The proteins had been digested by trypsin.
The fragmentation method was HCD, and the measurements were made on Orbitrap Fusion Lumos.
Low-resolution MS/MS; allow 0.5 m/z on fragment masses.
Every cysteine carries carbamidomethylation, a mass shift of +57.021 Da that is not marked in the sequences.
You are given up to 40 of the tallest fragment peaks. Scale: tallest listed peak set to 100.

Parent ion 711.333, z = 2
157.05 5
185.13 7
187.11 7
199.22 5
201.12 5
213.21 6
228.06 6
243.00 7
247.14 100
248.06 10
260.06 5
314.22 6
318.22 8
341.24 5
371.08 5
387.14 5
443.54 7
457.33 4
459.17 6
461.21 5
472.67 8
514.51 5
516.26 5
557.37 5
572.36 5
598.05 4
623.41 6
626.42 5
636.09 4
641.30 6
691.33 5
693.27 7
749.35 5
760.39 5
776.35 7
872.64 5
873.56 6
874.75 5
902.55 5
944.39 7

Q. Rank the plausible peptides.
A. ALEEEFGVSAAAPM
Estimated confidence: very high

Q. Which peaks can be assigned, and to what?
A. 247.14 y2; 318.22 y3; 185.13 b2; 314.22 b3; 572.36 b5; 776.35 b7; 944.39 b9-H2O; 691.33 a6